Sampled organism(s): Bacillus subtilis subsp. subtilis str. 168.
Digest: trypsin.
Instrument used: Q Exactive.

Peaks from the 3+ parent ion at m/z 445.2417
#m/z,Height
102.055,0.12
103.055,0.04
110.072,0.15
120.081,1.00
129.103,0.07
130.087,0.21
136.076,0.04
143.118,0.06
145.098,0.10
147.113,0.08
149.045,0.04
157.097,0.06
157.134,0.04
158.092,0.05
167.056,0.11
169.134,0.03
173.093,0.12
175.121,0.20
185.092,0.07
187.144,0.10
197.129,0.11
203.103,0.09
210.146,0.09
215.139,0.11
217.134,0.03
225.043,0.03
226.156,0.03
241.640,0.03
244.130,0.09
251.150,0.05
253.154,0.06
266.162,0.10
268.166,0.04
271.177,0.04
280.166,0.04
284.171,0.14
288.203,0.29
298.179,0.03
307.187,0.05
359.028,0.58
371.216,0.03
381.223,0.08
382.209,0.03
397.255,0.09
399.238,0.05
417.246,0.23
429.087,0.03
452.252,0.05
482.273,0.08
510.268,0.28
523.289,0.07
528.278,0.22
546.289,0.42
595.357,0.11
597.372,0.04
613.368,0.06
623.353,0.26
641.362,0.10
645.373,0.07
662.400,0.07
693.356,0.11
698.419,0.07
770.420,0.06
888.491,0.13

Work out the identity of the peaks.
{"y1": 175.121, "y2": 288.203, "y3": 417.246, "y4": 546.289, "y5": 693.356, "b3": 399.238, "b4": 528.278, "b5": 641.362, "y1-NH3": 158.092, "y2-NH3": 271.177, "b3-H2O": 381.223, "b3-NH3": 382.209, "b4-H2O": 510.268, "b5-H2O": 623.353, "b6-H2O": 770.420, "a1": 102.055, "a2": 215.139, "a5": 613.368, "Imm-F": 120.081}

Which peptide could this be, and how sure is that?
* ELRELFEELR (near certain)

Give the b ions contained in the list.
b3, b4 and b5.

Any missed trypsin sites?
1 left uncut: after R3.

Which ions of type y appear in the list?
y1, y2, y3, y4 and y5.